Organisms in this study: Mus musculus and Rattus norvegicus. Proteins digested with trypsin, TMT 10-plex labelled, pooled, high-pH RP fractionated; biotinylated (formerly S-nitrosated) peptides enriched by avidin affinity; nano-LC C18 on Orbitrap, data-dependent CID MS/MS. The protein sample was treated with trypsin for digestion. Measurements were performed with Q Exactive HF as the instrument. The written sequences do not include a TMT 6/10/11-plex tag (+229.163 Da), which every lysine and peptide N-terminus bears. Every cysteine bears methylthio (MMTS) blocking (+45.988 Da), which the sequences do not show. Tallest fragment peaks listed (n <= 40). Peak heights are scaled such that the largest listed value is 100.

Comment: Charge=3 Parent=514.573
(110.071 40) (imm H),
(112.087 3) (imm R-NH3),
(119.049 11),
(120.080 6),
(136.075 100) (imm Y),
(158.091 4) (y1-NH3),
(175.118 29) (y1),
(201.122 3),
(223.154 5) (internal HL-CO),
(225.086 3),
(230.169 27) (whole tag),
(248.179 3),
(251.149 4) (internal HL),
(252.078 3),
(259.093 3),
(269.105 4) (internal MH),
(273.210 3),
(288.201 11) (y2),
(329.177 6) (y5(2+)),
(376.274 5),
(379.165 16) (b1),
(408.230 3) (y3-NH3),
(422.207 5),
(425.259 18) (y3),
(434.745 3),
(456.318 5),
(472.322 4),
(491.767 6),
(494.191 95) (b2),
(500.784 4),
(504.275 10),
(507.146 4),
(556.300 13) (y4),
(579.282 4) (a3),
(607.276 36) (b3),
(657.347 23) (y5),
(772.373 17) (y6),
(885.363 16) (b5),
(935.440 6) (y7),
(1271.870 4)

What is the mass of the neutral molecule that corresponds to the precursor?
Taking the proton mass 1.00728 off the m/z and then multiplying by 3 gives 1540.697 Da.

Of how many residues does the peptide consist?
The peptide is 10 residues long.

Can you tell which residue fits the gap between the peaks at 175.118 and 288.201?
The step is 113.083; leucine or isoleucine (L/I) has residue mass 113.084 and matches it.

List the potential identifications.
CDIYDTMHLR
Certainty: 0.99
Not ruled out: none close